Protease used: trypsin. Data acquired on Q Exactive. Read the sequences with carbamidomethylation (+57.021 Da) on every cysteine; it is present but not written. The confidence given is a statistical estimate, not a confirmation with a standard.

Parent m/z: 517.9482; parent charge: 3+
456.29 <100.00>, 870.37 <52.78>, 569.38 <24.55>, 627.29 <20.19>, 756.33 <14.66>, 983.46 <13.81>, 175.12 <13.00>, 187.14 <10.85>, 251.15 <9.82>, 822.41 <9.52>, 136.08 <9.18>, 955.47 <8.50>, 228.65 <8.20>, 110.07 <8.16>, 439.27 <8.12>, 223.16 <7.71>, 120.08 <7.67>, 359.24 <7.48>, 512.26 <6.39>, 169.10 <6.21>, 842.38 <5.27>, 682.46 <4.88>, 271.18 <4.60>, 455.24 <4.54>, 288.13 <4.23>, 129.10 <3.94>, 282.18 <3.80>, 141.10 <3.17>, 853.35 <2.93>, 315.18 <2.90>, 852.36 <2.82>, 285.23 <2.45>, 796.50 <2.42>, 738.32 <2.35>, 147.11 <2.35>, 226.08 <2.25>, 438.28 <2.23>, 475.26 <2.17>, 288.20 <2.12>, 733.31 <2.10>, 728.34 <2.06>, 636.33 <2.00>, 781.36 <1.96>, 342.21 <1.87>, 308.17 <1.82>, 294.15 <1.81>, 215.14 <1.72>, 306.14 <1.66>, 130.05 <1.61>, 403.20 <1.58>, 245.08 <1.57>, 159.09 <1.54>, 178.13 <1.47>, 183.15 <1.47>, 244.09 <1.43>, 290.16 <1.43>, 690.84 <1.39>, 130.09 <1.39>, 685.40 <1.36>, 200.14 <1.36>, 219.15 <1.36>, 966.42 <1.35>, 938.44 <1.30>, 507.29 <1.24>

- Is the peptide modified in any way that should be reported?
  Modifications to report: none.

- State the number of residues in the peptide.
  Its length is 15 residues.

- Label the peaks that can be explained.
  {"b8": 870.37, "b6": 627.29, "b7": 756.33, "b9": 983.46, "b2": 251.15, "a9": 955.47, "immonium H": 110.07, "a2": 223.16, "immonium F": 120.08, "b5": 512.26, "int(PA)": 169.10, "a8": 842.38, "b4": 455.24, "int(LPA)": 282.18, "int(PA-CO)": 141.10, "b8-NH3": 853.35, "b8-H2O": 852.36, "b7-H2O": 738.32, "int(EN-H2O)": 226.08, "a7": 728.34, "b3": 308.17, "int(DE)": 245.08, "int(EN)": 244.09, "b3-H2O": 290.16, "b9-NH3": 966.42}

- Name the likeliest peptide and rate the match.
  HIGFGDENLLPALGV
How sure: probable, 90%

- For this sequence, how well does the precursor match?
  From the calculated m/z, 517.9437, an error of +8.7 ppm follows.

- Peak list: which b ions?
  b2, b3, b4, b5, b6, b7, b8 and b9.

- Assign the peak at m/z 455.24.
  The m/z 455.24 peak is b4, meaning the first 4 residues (HIGF), charge 1+.

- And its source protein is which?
  M81 family metallopeptidase (FUT82_04285, A0AAE6IS75, Treponema phagedenis), residues 416 to 430 (other genes whose proteins hold it: 1).